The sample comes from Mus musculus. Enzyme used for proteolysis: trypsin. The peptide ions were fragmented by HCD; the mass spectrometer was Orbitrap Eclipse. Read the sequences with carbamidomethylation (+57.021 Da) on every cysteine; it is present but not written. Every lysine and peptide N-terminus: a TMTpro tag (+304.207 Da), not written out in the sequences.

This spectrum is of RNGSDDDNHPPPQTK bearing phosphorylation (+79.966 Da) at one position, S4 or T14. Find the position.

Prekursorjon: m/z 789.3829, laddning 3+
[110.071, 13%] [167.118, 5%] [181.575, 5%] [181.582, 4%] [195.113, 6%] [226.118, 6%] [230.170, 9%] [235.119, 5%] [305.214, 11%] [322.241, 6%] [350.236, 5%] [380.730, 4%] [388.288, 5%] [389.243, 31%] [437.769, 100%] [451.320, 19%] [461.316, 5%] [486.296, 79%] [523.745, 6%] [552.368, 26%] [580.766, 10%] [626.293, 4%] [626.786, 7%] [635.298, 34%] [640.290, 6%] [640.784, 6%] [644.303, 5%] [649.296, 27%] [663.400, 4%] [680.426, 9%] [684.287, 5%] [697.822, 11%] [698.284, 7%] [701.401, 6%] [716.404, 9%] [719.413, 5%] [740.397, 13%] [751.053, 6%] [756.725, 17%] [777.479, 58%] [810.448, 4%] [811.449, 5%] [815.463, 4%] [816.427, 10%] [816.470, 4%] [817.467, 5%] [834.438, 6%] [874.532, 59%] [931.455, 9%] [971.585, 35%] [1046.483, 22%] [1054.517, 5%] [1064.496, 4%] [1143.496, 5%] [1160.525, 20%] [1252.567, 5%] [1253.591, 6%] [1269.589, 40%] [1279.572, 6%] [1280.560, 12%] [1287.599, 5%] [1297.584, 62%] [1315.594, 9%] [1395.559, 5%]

It is S4, and not T14, that fits y5^2+ at 437.769, y6^2+ at 486.296 and y5 at 874.532. Site = S4; peptide = RNGS(ph)DDDNHPPPQTK.

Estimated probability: 99%
What each peak is:
imm H: 110.071
internal-PP-28: 167.118
internal-PP: 195.113
internal-PQ: 226.118
internal-HP: 235.119
tag ion: 305.214
y4-17^2+: 380.730
y4^2+: 389.243
y5^2+: 437.769
y1: 451.320
b1: 461.316
y6^2+: 486.296
b7-98^2+: 523.745
y2: 552.368
b8-98^2+: 580.766
b9-98^2+: 649.296
y3-17: 663.400
y3: 680.426
b10-98^2+: 697.822
b9^2+: 698.284
b4-98: 701.401
parent-98^3+: 756.725
y4: 777.479
b5-98: 816.427
y5: 874.532
b6-98: 931.455
y6: 971.585
b7-98: 1046.483
b8-98: 1160.525
b9-98: 1297.584
b9: 1395.559